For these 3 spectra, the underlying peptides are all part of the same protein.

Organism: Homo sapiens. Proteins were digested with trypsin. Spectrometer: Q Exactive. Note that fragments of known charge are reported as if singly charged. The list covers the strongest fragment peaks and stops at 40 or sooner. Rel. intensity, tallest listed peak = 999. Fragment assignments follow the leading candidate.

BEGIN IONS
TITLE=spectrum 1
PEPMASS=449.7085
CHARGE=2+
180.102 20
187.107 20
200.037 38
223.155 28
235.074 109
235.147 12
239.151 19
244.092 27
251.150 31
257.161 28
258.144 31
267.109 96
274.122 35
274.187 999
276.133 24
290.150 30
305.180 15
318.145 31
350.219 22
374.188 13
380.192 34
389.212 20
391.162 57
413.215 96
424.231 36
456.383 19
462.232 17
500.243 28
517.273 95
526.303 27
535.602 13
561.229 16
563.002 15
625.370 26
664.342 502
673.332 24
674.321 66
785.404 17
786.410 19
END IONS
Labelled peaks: b2 at 235.07, internal-QD at 244.09, y2-NH3 at 257.16, y2 at 274.19, internal-FQ at 276.13, b3-CH4SO at 318.15, y3 at 389.21, internal-FQD at 391.16, y4-NH3 at 500.24, y4 at 517.27, b5-CH4SO at 561.23, y5 at 664.34
Plausible peptides:
1. SM(ox)FQDVR [firm]

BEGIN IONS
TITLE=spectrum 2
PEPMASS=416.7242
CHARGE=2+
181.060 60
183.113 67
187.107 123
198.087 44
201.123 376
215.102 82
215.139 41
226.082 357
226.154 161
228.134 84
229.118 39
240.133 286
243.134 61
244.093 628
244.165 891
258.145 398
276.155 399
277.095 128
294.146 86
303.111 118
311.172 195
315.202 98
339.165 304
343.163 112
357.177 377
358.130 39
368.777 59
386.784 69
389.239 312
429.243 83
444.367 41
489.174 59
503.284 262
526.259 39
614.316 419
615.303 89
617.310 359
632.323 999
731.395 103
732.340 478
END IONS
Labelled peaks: b2-H2O at 183.11, b2 at 201.12, y2-H2O at 258.15, y2 at 276.16, internal-ENL-H2O at 339.17, internal-VEN at 343.16, internal-ENL at 357.18, y3 at 389.24, y4 at 503.28, y5-H2O at 614.32, y5-NH3 at 615.30, y5 at 632.32, y6 at 731.40
Plausible peptides:
1. TVENLEK [firm]

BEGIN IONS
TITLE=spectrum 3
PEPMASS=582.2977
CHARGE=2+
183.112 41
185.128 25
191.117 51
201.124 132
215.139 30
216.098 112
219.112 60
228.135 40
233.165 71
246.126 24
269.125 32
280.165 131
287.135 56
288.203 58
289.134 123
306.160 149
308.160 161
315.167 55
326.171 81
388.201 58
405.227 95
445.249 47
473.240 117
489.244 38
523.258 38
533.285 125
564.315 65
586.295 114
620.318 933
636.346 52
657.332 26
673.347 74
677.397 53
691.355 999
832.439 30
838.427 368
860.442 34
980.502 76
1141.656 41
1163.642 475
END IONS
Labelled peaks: internal-FA-CO at 191.12, internal-TL at 215.14, internal-SQ at 216.10, internal-FA at 219.11, internal-QV at 228.14, internal-ASQ-H2O at 269.13, internal-ASQ at 287.14, y2-NH3 at 289.13, y2 at 306.16, b3-H2O at 308.16, internal-SQV at 315.17, b3 at 326.17, y3-NH3 at 388.20, y3 at 405.23, b4 at 473.24, y4 at 533.29, y5 at 620.32, y6-H2O at 673.35, y6 at 691.36, y7 at 838.43
Plausible peptides:
1. (pyro)-QTLFASQVMR [firm]

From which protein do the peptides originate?
Cytosolic purine 5'-nucleotidase (NT5C2, P49902).

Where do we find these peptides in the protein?
SMFQDVR (196-202), TVENLEK (218-224), QTLFASQVMR (447-456).

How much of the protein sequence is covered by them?
Residues covered: 24; residues in the protein: 561; coverage: 4%.